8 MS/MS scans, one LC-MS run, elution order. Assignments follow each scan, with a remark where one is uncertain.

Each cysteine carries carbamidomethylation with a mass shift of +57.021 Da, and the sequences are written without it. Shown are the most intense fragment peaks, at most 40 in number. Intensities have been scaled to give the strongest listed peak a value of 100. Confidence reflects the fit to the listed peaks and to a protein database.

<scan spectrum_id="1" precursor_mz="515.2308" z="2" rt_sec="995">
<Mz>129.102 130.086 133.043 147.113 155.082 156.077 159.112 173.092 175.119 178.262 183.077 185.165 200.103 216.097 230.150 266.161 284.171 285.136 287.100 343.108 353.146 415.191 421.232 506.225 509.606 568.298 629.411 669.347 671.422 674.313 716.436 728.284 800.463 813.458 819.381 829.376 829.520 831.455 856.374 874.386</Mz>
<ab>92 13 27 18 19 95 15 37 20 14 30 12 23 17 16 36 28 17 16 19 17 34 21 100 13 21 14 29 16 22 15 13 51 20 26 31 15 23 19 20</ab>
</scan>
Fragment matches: immonium C(cam) 133.043, y1 156.077, a2 173.092, b2-H2O 183.077, y2-H2O 266.161, y2 284.171, int(FH) 285.136, b3-H2O 343.108, y6^2 415.191, y3 421.232, precursor-H2O^2 506.225, y4 568.298, y5 669.347, b6-H2O 728.284, y6 829.376, b7-H2O 856.374, b7 874.386
Plausible peptides:
1) EACTFHKH (prob. 99%)
PTMs: only the fixed ones; Elemental formula: C44H64N14O13S; Monoisotopic mass: 1028.4498 Da; Explained intensity: 53%; Precursor neutral mass: 1028.447 Da

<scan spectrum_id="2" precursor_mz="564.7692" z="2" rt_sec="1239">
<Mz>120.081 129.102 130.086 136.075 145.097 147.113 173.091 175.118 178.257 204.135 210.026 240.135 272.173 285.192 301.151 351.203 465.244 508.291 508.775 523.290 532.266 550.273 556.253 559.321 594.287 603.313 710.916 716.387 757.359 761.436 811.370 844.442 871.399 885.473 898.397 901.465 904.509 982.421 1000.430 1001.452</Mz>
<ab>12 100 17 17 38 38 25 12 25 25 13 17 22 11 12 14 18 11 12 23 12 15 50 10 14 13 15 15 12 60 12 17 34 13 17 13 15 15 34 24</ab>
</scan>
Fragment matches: immonium F 120.081, y1-H2O 129.102, y1-NH3 130.086, immonium Y 136.075, y1 147.113, y2 204.135, b2-H2O 240.135, y3-NH3 301.151, y4 465.244, precursor-NH3^2 556.253, y5 594.287, y6 757.359, b6 811.370, y7 871.399, b8 982.421, y8 1000.430
Plausible peptides:
1) KENYEFNGK (prob. 99%)
PTMs: none; Elemental formula: C50H73N13O17; Monoisotopic mass: 1127.5247 Da; Explained intensity: 49%; Precursor neutral mass: 1127.524 Da

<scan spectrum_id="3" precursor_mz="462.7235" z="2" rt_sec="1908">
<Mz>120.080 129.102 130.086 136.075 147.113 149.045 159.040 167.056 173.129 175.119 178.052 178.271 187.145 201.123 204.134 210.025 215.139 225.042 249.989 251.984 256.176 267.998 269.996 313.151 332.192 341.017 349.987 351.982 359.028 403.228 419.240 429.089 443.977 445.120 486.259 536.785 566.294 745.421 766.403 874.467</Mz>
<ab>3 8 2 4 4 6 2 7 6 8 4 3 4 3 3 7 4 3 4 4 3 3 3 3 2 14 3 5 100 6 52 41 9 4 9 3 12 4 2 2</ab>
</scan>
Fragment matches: y1-H2O 129.102, y1-NH3 130.086, immonium Y 136.075, y1 147.113, b1 159.040, y2 204.134, y3 332.192, y4 403.228, y5 566.294, y7 766.403
Plausible peptides:
1) [Carbamyl]-DSLYAQGK (prob. 40%)
2) something else (prob. 60%)
Precursor neutral mass: 923.432 Da

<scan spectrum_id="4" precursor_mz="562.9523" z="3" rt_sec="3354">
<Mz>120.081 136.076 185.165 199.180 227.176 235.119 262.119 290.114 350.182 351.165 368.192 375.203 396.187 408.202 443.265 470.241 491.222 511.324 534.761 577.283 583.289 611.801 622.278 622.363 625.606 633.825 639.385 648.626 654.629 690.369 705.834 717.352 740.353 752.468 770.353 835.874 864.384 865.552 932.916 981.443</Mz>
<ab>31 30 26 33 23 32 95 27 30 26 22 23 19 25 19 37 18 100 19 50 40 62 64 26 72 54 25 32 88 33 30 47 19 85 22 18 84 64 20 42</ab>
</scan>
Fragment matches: immonium Y 136.076, b2-H2O 290.114, y10^2 577.283, y11^2 633.825, y12^2 690.369, y6 717.352
Plausible peptides:
1) [Carbamyl]-TYIIGELHPDDRSK (prob. 40%)
2) something else (prob. 60%)
Precursor neutral mass: 1685.835 Da

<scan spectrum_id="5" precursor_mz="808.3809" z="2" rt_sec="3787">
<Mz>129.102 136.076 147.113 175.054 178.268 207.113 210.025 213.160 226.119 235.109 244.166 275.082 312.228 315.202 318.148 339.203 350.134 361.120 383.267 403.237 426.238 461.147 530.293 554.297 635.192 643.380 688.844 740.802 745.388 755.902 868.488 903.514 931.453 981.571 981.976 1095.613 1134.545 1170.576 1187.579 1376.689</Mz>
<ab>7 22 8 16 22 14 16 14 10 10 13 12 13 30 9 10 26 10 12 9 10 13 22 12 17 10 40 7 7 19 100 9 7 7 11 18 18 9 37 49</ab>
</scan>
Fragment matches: y1-H2O 129.102, y1 147.113, b1 175.054, int(CGG) 275.082, y3 315.202, int(LPQ) 339.203, b3 361.120, y4-NH3 426.238, y5 530.293, int(PQISQ) 554.297, b6 635.192, y6 643.380, y8 868.488, y9 981.571, y11 1095.613
Plausible peptides:
1) [Carbamyl]-MADCGGLPQISQPAK (prob. 90%)
PTMs: carbamylation on the N-terminus; Elemental formula: C66H110N20O23S2; Monoisotopic mass: 1614.7494 Da; Explained intensity: 41%; Precursor neutral mass: 1614.747 Da

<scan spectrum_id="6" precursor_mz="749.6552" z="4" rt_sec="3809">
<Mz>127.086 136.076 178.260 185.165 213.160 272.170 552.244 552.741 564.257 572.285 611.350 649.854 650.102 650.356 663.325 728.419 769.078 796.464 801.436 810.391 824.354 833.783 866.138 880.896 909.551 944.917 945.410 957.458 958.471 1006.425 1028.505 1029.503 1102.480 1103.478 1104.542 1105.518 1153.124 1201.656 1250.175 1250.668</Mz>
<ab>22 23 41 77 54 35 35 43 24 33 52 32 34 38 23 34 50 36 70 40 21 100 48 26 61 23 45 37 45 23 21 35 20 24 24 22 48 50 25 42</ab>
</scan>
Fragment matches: immonium Y 136.076, a2 185.165, b2 213.160, y20^3 769.078, y21^3 801.436, y22^3 833.783, y23^3 866.138, y20^2 1153.124, y21^2 1201.656, y22^2 1250.175, y22^2 M+1 1250.668
Plausible peptides:
1) LVEGPPPPPEVPKTAVDHAKDYIQQLR isolated at M+1 (prob. 60%)
2) something else (prob. 40%)
Precursor neutral mass: 2994.592 Da (M+1 peak)

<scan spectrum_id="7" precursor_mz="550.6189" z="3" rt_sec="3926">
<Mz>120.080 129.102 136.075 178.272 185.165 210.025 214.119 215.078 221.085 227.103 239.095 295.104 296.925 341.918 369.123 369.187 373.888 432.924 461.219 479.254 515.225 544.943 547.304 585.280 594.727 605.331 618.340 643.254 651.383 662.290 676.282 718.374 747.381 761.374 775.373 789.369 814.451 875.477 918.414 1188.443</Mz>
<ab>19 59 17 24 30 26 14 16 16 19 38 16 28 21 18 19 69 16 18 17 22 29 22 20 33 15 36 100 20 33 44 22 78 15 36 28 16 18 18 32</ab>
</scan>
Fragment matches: immonium F 120.080, b4 515.225, precursor-NH3^3 544.943, y4 547.304, y5 618.340, b5 662.290, y6 747.381, b6 775.373, y7 875.477
Plausible peptides:
1) [Carbamyl]-AREDFIKEAMQIR (prob. 55%)
2) something else (prob. 45%)
Precursor neutral mass: 1648.835 Da

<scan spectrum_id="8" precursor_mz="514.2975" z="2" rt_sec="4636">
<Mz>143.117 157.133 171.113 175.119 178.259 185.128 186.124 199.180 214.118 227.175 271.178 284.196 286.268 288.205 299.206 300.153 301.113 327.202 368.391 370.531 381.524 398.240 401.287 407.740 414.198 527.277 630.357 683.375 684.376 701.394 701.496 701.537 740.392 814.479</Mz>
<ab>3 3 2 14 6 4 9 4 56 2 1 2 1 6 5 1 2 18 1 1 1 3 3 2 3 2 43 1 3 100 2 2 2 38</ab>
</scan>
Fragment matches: int(LA-CO) 157.133, y1 175.119, int(LA) 185.128, a2 186.124, int(LL-CO) 199.180, b2 214.118, int(LL) 227.175, y2-NH3 271.178, y2 288.205, a3 299.206, int(LAD) 300.153, int(ADN) 301.113, b3 327.202, b4 398.240, y3 401.287, y7^2 407.740, int(LADN) 414.198, y5 630.357, y6 701.394, b7 740.392, y7 814.479
Plausible peptides:
1) [Carbamyl]-GLLADNLIR (prob. 85%)
2) something else (prob. 15%)
PTMs: carbamylation on the N-terminus; Elemental formula: C44H78N14O14; Monoisotopic mass: 1026.5822 Da; Explained intensity: 92%; Precursor neutral mass: 1026.580 Da

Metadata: Species sampled: Mus musculus. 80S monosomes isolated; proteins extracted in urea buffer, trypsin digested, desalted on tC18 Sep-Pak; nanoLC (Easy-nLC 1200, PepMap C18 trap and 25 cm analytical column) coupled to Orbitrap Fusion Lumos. Sample conditions: material: kidney; time: adult; extract: 80S ribosome (monosome) proteins. Proteins were digested with trypsin. Spectra were acquired by HCD fragmentation; the instrument was Orbitrap Fusion Lumos.